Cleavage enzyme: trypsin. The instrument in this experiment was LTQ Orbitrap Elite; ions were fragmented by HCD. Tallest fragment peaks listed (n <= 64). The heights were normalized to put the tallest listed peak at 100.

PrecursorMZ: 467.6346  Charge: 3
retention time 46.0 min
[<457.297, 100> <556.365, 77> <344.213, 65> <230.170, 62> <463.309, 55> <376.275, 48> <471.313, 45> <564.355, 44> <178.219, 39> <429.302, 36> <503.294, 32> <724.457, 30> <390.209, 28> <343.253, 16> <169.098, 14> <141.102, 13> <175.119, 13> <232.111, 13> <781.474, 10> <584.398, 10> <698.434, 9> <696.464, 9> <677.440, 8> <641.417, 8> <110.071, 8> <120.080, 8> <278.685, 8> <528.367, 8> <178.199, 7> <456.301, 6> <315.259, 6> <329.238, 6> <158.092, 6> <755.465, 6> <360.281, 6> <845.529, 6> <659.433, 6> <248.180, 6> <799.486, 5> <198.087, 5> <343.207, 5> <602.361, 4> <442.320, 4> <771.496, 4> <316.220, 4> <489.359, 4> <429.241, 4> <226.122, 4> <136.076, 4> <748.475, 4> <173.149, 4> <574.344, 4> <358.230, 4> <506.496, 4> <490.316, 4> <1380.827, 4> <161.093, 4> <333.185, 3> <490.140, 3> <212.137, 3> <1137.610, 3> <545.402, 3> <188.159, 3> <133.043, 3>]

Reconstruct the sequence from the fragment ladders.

The 3+ precursor at m/z 467.6346 corresponds to a neutral mass of 1399.882 Da.

The y series goes from the C-terminus, and its starting value is water plus a proton (19.018):
y1 376.275: +357.257 = K(+229.16)
y2 463.309: +87.034 = S
y3 564.355: +101.046 = T
y4 677.440: +113.085 = L/I
y5 748.475: +71.035 = A
y6 845.529: +97.054 = P
From the last y ion to the intact peptide (MH+): 555.36 = a gap that this step does not resolve

Stepping through the b ions from the N-terminus, beginning from a proton (1.007):
b1 344.213: +343.206 = N with the terminal +229.16
b2 457.297: +113.084 = L/I
b3 556.365: +99.068 = V
b5 724.457: +168.092 = a gap that fits A + P (order open)

It matches [TMT6plex]-NIVPALTSK[TMT6plex], which is 1399.880 Da by calculation. Telling L from I takes more than these masses.

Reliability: high
Explained peaks: 141.102 -> PA-CO internal, 169.098 -> PA internal, 230.170 -> intact tag, 316.220 -> a1, 344.213 -> b1, 376.275 -> y1, 429.302 -> a2, 457.297 -> b2, 463.309 -> y2, 528.367 -> a3, 556.365 -> b3, 564.355 -> y3, 659.433 -> y4-H2O, 677.440 -> y4, 696.464 -> a5, 724.457 -> b5, 748.475 -> y5, 845.529 -> y6